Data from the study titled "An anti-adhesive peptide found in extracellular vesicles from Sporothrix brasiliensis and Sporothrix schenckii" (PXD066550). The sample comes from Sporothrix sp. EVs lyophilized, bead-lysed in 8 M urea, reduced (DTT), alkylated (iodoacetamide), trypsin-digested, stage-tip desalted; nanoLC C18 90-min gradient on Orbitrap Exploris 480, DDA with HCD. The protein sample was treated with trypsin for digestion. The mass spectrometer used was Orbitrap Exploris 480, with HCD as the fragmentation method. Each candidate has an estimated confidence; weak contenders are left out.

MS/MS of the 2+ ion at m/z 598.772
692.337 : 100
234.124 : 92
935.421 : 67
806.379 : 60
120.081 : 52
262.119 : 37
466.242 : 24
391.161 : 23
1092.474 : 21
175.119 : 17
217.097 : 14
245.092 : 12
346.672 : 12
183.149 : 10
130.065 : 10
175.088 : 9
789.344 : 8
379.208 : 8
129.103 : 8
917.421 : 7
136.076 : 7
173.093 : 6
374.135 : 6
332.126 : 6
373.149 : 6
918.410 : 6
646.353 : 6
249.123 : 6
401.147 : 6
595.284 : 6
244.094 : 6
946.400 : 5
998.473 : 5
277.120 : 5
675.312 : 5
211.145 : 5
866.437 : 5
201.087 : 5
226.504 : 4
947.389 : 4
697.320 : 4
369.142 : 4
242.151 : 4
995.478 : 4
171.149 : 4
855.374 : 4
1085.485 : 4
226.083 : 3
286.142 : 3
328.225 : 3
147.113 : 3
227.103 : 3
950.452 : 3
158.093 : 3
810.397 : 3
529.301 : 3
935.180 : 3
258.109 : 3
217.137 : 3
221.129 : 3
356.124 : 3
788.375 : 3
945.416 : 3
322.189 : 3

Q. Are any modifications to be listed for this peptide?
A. Nope.

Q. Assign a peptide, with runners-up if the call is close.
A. NFENPESGFR (very strong, 99%)

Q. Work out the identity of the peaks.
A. 692.34 y6 | 234.12 a2 | 935.42 y8 | 806.38 y7 | 120.08 imm. F | 262.12 b2 | 466.24 y4 | 391.16 b3 | 175.12 y1 | 245.09 b2-NH3 | 346.67 y6++ | 379.21 y3 | 374.14 b3-NH3 | 373.15 b3-H2O | 249.12 FE-CO internal | 595.28 y5 | 244.09 EN internal | 277.12 FE internal | 675.31 y6-NH3 | 226.08 EN-H2O internal | 227.10 PE internal | 158.09 y1-NH3 | 788.38 y7-H2O | 322.19 y2